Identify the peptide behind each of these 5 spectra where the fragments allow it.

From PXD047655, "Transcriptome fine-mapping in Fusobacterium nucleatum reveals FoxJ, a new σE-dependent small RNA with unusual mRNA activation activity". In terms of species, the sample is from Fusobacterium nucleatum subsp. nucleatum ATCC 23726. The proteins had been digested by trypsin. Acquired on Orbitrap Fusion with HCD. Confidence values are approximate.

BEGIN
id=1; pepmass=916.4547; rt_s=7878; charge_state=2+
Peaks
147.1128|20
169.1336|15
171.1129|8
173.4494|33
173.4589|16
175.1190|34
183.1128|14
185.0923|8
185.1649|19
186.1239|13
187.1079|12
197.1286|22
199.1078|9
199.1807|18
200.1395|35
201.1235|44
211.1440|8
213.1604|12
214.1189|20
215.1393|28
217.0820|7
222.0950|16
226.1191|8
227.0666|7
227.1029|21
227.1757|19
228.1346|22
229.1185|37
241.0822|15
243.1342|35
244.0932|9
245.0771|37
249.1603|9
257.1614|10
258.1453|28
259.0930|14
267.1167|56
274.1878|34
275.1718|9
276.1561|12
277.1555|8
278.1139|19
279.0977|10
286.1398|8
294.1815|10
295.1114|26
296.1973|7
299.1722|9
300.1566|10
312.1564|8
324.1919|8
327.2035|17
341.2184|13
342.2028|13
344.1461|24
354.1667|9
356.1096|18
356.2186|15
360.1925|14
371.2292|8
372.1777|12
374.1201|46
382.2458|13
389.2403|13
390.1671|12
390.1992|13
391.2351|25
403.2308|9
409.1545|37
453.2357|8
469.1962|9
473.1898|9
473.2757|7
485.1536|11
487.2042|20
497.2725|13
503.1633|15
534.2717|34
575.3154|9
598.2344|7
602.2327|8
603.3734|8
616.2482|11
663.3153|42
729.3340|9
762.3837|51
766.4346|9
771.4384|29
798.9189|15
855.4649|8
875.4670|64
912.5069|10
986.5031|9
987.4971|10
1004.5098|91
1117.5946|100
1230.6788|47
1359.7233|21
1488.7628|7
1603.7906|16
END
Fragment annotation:
m/z 175.1190: y1
m/z 274.1878: y2
m/z 403.2308: y3
m/z 534.2717: y4
m/z 663.3153: y5
m/z 762.3837: y6
m/z 875.4670: y7
m/z 1004.5098: y8
m/z 1117.5946: y9
m/z 1230.6788: y10
m/z 1359.7233: y11
m/z 1488.7628: y12
m/z 1603.7906: y13
m/z 229.1185: b2
m/z 344.1461: b3
m/z 473.1898: b4
m/z 602.2327: b5
m/z 257.1614: y2-17
m/z 986.5031: y8-18
m/z 201.1235: a2
m/z 324.1919: int. ELV-18
m/z 342.2028: int. ELV
m/z 354.1667: int. EEL-18
m/z 356.1096: int. EDE-18
m/z 356.2186: int. ELL
m/z 372.1777: int. EEL
m/z 374.1201: int. EDE
m/z 487.2042: int. DEEL
m/z 503.1633: int. EDEE
Putative IDs: {"VEDEELLELVEMEVR": "99%"}
Explained intensity: 44% | Cleavages seen: 13 of 14 | Organism: Fusobacterium nucleatum | Cleavage: one end was not made by the enzyme

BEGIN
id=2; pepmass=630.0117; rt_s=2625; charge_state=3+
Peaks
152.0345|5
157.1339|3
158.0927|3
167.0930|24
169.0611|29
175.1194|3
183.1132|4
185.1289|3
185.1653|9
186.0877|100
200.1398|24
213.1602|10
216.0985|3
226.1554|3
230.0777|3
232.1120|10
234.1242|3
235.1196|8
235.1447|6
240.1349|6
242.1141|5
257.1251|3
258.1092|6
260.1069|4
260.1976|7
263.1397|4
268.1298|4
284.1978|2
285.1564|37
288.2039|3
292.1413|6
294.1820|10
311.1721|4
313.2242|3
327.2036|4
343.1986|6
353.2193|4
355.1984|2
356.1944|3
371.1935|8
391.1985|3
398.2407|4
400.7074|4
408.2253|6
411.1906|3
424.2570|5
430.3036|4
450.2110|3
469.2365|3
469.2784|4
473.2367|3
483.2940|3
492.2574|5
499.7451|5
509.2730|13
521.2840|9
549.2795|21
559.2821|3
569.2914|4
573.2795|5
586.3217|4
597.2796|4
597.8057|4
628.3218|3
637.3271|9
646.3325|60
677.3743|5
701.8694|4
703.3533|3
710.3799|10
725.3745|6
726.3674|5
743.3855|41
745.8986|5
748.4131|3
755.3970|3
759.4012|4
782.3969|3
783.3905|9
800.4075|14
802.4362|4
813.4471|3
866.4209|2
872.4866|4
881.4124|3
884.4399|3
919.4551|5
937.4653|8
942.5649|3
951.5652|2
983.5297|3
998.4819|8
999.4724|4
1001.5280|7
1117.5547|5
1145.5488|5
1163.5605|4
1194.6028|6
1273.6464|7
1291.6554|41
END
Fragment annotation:
m/z 294.1820: y2
m/z 408.2253: y3
m/z 509.2730: y4
m/z 703.3533: y5
m/z 800.4075: y6
m/z 400.7074: y6^2
m/z 937.4653: y7
m/z 469.2365: y7^2
m/z 569.2914: y9^2
m/z 1194.6028: y10
m/z 597.8057: y10^2
m/z 1291.6554: y11
m/z 646.3325: y11^2
m/z 710.3799: y12^2
m/z 745.8986: y13^2
m/z 802.4362: y14^2
m/z 186.0877: b2
m/z 285.1564: b3
m/z 398.2407: b4
m/z 469.2784: b5
m/z 951.5652: b10
m/z 391.1985: y3-17
m/z 782.3969: y6-18
m/z 919.4551: y7-18
m/z 1273.6464: y11-18
m/z 637.3271: y11-18^2
m/z 701.8694: y12-17^2
m/z 169.0611: b2-17
m/z 268.1298: b3-17
m/z 158.0927: a2
m/z 157.1339: int. LA-28
m/z 185.1289: int. LA
m/z 185.1653: int. VL-28
m/z 200.1398: int. AK
m/z 213.1602: int. VL
m/z 216.0985: int. TN
m/z 226.1554: int. KP
m/z 235.1196: int. HP
m/z 242.1141: int. PGS
m/z 284.1978: int. VLA
m/z 292.1413: int. PH[Carbamidomethyl]
m/z 313.2242: int. LAK
m/z 355.1984: int. PGSI
m/z 492.2574: int. PGSIH
Putative IDs: {"GQVLAKPGSIHPH[Carbamidomethyl]TNFK": "90%"}
Explained intensity: 61% | Cleavages seen: 13 of 16 | Organism: Fusobacterium nucleatum

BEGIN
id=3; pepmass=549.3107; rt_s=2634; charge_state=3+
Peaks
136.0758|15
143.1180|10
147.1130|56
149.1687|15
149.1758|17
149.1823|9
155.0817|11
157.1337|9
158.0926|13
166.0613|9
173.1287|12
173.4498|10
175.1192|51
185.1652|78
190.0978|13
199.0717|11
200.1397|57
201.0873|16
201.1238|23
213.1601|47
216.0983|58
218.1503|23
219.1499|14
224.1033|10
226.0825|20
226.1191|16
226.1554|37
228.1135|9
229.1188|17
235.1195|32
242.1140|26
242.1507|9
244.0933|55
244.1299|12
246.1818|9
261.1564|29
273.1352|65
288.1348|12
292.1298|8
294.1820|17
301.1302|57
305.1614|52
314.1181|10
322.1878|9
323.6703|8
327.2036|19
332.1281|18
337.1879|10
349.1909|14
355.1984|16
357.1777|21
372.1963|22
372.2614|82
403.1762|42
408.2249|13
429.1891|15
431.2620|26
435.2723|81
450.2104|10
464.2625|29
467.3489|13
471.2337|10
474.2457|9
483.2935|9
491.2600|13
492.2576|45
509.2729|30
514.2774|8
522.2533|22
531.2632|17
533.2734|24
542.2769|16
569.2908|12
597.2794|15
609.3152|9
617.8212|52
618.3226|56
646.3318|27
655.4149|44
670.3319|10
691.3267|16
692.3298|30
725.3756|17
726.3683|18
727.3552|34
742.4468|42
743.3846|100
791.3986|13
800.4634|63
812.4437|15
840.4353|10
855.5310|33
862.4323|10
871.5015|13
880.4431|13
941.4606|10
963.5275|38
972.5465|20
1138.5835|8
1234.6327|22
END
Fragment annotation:
m/z 147.1130: y1
m/z 294.1820: y2
m/z 408.2249: y3
m/z 509.2729: y4
m/z 646.3318: y5
m/z 323.6703: y5^2
m/z 743.3846: y6
m/z 372.1963: y6^2
m/z 880.4431: y7
m/z 569.2908: y10^2
m/z 1234.6327: y11
m/z 617.8212: y11^2
m/z 213.1601: b2
m/z 327.2036: b7^2
m/z 491.2600: y4-18
m/z 725.3756: y6-18
m/z 862.4323: y7-18
m/z 185.1652: a2
m/z 224.1033: int. PGS-18
m/z 242.1140: int. PGS
m/z 355.1984: int. PGSI
m/z 450.2104: int. PHTN
m/z 492.2576: int. PGSIH
m/z 597.2794: int. PHTNF
m/z 618.3226: y11^2 M+1
Putative IDs: {"VLAKPGSIHPHTNFK": "99%"}
Explained intensity: 30% | Cleavages seen: 11 of 14 | Organism: Fusobacterium nucleatum | Cleavage: one end was not made by the enzyme

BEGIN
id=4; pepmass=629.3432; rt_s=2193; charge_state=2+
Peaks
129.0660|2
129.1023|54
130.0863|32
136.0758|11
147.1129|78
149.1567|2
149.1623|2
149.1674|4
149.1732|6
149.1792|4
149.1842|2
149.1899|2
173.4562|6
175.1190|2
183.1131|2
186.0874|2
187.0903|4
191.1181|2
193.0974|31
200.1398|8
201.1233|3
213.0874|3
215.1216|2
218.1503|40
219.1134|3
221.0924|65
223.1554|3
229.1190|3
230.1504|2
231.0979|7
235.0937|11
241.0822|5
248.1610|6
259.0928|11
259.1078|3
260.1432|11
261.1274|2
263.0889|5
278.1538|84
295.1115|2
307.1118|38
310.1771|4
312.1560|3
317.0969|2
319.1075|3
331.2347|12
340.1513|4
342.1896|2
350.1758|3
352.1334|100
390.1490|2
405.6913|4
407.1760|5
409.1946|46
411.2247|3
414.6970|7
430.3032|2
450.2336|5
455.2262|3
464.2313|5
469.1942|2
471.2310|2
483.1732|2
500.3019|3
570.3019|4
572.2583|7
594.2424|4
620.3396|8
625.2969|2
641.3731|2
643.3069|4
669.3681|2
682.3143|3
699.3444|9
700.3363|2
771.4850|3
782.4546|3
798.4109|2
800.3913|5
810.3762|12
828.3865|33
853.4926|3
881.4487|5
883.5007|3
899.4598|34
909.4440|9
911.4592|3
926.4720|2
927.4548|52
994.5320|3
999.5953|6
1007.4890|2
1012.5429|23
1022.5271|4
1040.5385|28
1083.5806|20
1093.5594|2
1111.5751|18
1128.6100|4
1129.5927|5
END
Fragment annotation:
m/z 147.1129: y1
m/z 218.1503: y2
m/z 331.2347: y3
m/z 430.3032: y4
m/z 771.4850: y7
m/z 999.5953: y9
m/z 500.3019: y9^2
m/z 259.0928: b2
m/z 643.3069: b5
m/z 828.3865: b7
m/z 414.6970: b7^2
m/z 927.4548: b8
m/z 464.2313: b8^2
m/z 1040.5385: b9
m/z 1111.5751: b10
m/z 129.1023: y1-18
m/z 130.0863: y1-17
m/z 200.1398: y2-18
m/z 201.1233: y2-17
m/z 883.5007: y8-17
m/z 241.0822: b2-18
m/z 340.1513: b3-18
m/z 469.1942: b4-18
m/z 625.2969: b5-18
m/z 682.3143: b6-18
m/z 810.3762: b7-18
m/z 405.6913: b7-18^2
m/z 909.4440: b8-18
m/z 455.2262: b8-18^2
m/z 1022.5271: b9-18
m/z 1093.5594: b10-18
m/z 231.0979: a2
m/z 800.3913: a7
m/z 899.4598: a8
m/z 1012.5429: a9
m/z 1083.5806: a10
m/z 620.3396: prec-18^2
m/z 342.1896: int. RGQ
m/z 471.2310: int. ERGQ
Putative IDs: {"EEVERGQVLAK": "99%"}
Explained intensity: 49% | Cleavages seen: 7 of 10 | Organism: Fusobacterium nucleatum

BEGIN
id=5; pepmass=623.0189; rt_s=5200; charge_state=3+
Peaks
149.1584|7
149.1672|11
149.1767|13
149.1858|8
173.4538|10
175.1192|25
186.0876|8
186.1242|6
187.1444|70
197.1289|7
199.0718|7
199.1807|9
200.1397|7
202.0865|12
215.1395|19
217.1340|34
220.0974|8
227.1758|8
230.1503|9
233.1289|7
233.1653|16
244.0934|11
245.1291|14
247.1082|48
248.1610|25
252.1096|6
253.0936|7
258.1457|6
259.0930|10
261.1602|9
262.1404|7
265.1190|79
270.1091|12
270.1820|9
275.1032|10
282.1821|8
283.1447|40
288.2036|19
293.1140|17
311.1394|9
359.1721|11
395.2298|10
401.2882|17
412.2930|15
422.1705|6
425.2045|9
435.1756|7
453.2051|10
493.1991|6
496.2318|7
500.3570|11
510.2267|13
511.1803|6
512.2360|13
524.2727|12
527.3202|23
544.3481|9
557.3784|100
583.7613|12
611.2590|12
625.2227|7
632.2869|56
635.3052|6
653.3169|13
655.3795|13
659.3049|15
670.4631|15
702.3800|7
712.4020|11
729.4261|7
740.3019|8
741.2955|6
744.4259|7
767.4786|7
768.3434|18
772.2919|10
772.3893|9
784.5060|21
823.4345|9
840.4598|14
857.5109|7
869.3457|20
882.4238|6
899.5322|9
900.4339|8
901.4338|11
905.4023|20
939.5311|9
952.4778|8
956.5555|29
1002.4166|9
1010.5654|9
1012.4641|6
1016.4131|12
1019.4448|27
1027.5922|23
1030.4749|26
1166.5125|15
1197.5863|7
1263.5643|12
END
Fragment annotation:
m/z 175.1192: y1
m/z 288.2036: y2
m/z 401.2882: y3
m/z 500.3570: y4
m/z 557.3784: y5
m/z 670.4631: y6
m/z 784.5060: y7
m/z 899.5322: y8
m/z 956.5555: y9
m/z 1027.5922: y10
m/z 186.1242: b1
m/z 412.2930: b3
m/z 527.3202: b4
m/z 655.3795: b5
m/z 712.4020: b6
m/z 840.4598: b7
m/z 1197.5863: b11
m/z 767.4786: y7-17
m/z 939.5311: y9-17
m/z 1010.5654: y10-17
m/z 282.1821: b2-17
m/z 823.4345: b7-17
m/z 244.0934: int. AGD
m/z 270.1820: int. IGV
Putative IDs: {"[Carbamidomethyl]-KLLDQGQAGDNIGVLLR": "75%", "K[Carbamidomethyl]LLDQGQAGDNIGVLLR": "15%"}
Same sequence; the site is what is uncertain.
Organism: Fusobacterium nucleatum